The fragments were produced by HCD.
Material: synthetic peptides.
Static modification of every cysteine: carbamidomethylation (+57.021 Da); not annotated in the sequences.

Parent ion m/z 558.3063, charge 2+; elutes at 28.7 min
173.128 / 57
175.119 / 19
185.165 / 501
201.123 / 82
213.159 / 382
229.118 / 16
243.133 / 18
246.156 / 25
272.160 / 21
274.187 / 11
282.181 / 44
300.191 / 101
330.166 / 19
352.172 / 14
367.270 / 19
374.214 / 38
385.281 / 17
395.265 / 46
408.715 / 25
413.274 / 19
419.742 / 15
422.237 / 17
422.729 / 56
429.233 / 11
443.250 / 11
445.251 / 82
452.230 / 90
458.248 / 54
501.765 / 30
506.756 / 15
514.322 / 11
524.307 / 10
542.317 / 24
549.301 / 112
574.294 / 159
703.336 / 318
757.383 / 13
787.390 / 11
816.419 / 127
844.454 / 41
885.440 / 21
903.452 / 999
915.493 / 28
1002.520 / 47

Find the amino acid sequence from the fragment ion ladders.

Neutral mass 1114.598 Da (precursor m/z 558.3063, 2+).

y ladder, read from the C-terminal end, beginning with water plus a proton (19.018):
y1 175.119: +156.101 = R
y2 246.156: +71.037 = A
y3 374.214: +128.058 = Q
y4 445.251: +71.037 = A
y5 574.294: +129.043 = E
y6 703.336: +129.042 = E
y7 816.419: +113.083 = L/I
y8 903.452: +87.033 = S
y9 1002.520: +99.068 = V
From the end of the y ladder to the whole peptide (MH+): 113.09 = L/I

The b series is read from the N-terminus and starts from a proton (1.007):
b2 213.159: +212.152 = a gap that could be L/I + V
b3 300.191: +87.032 = S
b4 413.274: +113.083 = L/I
b5 542.317: +129.043 = E

The match is LVSLEEAQAR (calculated mass 1114.598 Da). The ladders do not distinguish L from I.

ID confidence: almost certain
Ions assigned:
int(SL-CO): 173.128
y1: 175.119
a2: 185.165
int(SL): 201.123
b2: 213.159
int(LE): 243.133
y2: 246.156
b3-H2O: 282.181
b3: 300.191
int(SLE): 330.166
y6^2+: 352.172
y3: 374.214
a4: 385.281
b4-H2O: 395.265
y7^2+: 408.715
b4: 413.274
int(VSLE): 429.233
y4: 445.251
y8^2+: 452.230
y9^2+: 501.765
a5: 514.322
b5-H2O: 524.307
b5: 542.317
prec-H2O^2+: 549.301
y5: 574.294
y6: 703.336
y7: 816.419
y8-H2O: 885.440
y8: 903.452
y9: 1002.520